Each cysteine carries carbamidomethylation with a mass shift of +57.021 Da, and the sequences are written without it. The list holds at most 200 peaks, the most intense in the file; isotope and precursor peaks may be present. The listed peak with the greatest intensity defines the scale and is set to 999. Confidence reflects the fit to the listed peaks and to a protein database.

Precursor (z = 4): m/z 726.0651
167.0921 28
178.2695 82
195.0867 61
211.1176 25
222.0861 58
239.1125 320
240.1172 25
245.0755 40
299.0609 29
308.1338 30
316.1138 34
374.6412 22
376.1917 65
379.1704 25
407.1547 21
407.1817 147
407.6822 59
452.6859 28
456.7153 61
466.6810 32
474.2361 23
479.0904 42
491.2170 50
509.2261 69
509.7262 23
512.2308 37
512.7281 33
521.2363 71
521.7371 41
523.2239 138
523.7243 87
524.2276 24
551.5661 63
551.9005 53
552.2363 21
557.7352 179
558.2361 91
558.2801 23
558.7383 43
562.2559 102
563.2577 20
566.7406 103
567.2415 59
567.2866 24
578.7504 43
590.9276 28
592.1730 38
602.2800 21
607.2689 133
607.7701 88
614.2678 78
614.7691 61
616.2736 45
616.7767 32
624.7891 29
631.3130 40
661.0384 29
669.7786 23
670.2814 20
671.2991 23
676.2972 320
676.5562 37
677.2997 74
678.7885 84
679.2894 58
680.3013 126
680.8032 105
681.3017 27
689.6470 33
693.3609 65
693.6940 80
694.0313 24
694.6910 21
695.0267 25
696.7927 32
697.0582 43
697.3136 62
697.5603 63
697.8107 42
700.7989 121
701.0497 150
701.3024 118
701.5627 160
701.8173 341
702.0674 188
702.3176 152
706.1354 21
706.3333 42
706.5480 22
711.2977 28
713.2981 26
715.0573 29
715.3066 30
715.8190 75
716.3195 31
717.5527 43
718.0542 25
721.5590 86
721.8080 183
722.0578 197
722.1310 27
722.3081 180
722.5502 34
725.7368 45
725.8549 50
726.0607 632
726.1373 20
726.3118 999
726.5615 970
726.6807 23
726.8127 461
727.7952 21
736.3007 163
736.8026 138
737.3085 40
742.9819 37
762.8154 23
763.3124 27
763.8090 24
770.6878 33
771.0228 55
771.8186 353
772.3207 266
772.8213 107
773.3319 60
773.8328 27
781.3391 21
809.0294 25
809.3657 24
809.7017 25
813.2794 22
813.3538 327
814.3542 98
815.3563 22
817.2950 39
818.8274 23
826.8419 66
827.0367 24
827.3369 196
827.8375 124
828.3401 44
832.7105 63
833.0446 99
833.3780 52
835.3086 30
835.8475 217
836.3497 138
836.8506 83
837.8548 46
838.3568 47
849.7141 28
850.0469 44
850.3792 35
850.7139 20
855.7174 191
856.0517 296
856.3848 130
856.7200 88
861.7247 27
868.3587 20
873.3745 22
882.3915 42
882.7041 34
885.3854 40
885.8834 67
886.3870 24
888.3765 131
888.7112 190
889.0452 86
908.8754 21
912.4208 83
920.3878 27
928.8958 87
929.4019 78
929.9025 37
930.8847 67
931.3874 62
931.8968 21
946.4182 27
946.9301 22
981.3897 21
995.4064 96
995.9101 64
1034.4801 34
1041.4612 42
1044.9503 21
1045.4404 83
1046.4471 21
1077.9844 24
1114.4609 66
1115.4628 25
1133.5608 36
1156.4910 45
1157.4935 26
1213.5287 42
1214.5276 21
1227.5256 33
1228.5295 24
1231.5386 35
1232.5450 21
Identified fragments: y3 +NSR at 376.1917, y4 +D at 491.2170, y5 +A at 562.2559, y6 +N at 676.2972, y7 +H at 813.3538, y7 2+ at 407.1817, y8 +V at 912.4208, y8 2+ at 456.7153, y9 +E at 1041.4612, y9 2+ at 521.2363, y10 +D at 1156.4910, y10 2+ at 578.7504, y11 +A at 1227.5256, y11 2+ at 614.2678, y12 2+ +E at 678.7885, y13 2+ +D at 736.3007, y14 2+ +A at 771.8186, y15 2+ +Q at 835.8475, y16 2+ +V at 885.3854, y17 2+ +S at 928.8958, y19 3+ +PL at 689.6470, y21 3+ +RS at 770.6878, y22 3+ +D at 809.0294, y23 3+ +A at 832.7105, y23 4+ at 624.7891, y24 3+ +S(+79.97) at 888.3765, y25 4+ +H at 700.7989, b2 +TH at 239.1125, b5 +S(+79.97)AD at 592.1730, b6 2+ +R at 374.6412, b7 +S at 835.3086, b8 2+ +P at 466.6810, b9 +L at 1045.4404, b9 2+ at 523.2239, b10 2+ +S at 566.7406, b11 +V at 1231.5386, b11 2+ at 616.2736, b12 2+ +Q at 680.3013, b13 2+ +A at 715.8190, b16 2+ +DEA at 873.3745, b17 2+ +D at 930.8847, b18 2+ +E at 995.4064, b19 2+ +V at 1044.9503, y9-H2O 2+ at 512.2308, y12-H2O 2+ at 669.7786, y13-NH3 2+ at 727.7952, y14-H2O 2+ at 762.8154, y14-NH3 2+ at 763.3124, y15-H2O 2+ at 826.8419, y15-NH3 2+ at 827.3369, y17-NH3 2+ at 920.3878, b3-H3PO4 at 308.1338, b4-H3PO4 at 379.1704, b7-H2O at 817.2950, b9-H3PO4 2+ at 474.2361, b10-H2O at 1114.4609, b10-H2O 2+ at 557.7352, b11-H3PO4 at 1133.5608, b11-H2O at 1213.5287, b11-H3PO4 2+ at 567.2866, b11-H2O 2+ at 607.2689, b12-H3PO4 2+ at 631.3130, b12-H2O 2+ at 671.2991, b18-H3PO4 2+ at 946.4182, a2 at 211.1176, precursor-H3PO4 4+ at 701.5627, precursor-H2O 4+ at 721.5590, precursor-NH3 4+ at 721.8080, precursor 4+ at 726.0607, DE internal at 245.0755, ADE internal at 316.1138, b2 iso1 at 240.1172, y7 2+ iso1 at 407.6822, y9-H2O 2+ iso1 at 512.7281, y9 2+ iso1 at 521.7371, b9 2+ iso1 at 523.7243, b9 2+ iso2 at 524.2276, b10-H2O 2+ iso1 at 558.2361, b10-H2O 2+ iso2 at 558.7383, y5 iso1 at 563.2577, b10 2+ iso1 at 567.2415, b11-H2O 2+ iso1 at 607.7701, y11 2+ iso1 at 614.7691, b11 2+ iso1 at 616.7767, y12-H2O 2+ iso1 at 670.2814, y6 iso1 at 677.2997, y12 2+ iso1 at 679.2894, b12 2+ iso1 at 680.8032, b12 2+ iso2 at 681.3017, y25 4+ iso1 at 701.0497, y25 4+ iso2 at 701.3024, precursor-H3PO4 4+ iso1 at 701.8173, precursor-H3PO4 4+ iso2 at 702.0674, precursor-H3PO4 4+ iso3 at 702.3176, b13 2+ iso1 at 716.3195, precursor-NH3 4+ iso1 at 722.0578, precursor-NH3 4+ iso2 at 722.3081, precursor-NH3 4+ iso3 at 722.5502, precursor 4+ iso1 at 726.3118, precursor 4+ iso2 at 726.5615, precursor 4+ iso3 at 726.8127, y13 2+ iso1 at 736.8026, y13 2+ iso2 at 737.3085, y14-NH3 2+ iso1 at 763.8090, y21 3+ iso1 at 771.0228, y14 2+ iso1 at 772.3207, y14 2+ iso2 at 772.8213, y14 2+ iso3 at 773.3319, y22 3+ iso1 at 809.3657, y22 3+ iso2 at 809.7017, y7 iso1 at 814.3542, y7 iso2 at 815.3563, y15-NH3 2+ iso1 at 827.8375, y15-NH3 2+ iso2 at 828.3401, y23 3+ iso1 at 833.0446, y23 3+ iso2 at 833.3780, y15 2+ iso1 at 836.3497, y15 2+ iso2 at 836.8506, y16 2+ iso1 at 885.8834, y16 2+ iso2 at 886.3870, y24 3+ iso1 at 888.7112, y24 3+ iso2 at 889.0452, y17 2+ iso1 at 929.4019, y17 2+ iso2 at 929.9025, b17 2+ iso1 at 931.3874, b17 2+ iso2 at 931.8968, b18-H3PO4 2+ iso1 at 946.9301, b18 2+ iso1 at 995.9101, b9 iso1 at 1046.4471, b10-H2O iso1 at 1115.4628, y10 iso1 at 1157.4935, b11-H2O iso1 at 1214.5276, y11 iso1 at 1228.5295, b11 iso1 at 1232.5450
Top hit: THS(+79.97)ADRSPLSVQADEADEVHNADNSR (85%); alternatively THSADRS(+79.97)PLSVQADEADEVHNADNSR (15%)
The peaks do not settle the modification site.
Elemental formula: C112H178N39O50P
Precursor error: -0.3 ppm
Matched intensity: 82%
Bonds covered: 23 of 25
Order taken from the database: N24-R26

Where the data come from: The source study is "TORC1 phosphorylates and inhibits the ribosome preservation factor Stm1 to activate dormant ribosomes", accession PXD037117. Species in the dataset: Saccharomyces cerevisiae and Homo sapiens. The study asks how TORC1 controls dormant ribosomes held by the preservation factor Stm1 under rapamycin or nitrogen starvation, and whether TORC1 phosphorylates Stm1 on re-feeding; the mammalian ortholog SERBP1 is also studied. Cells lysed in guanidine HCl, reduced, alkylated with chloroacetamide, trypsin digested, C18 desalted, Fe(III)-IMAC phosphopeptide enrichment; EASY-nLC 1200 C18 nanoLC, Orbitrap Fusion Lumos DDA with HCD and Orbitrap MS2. Experimental condition: extract: phosphopeptides (Fe(III)-IMAC enrichment). MS instrument: Orbitrap Fusion Lumos.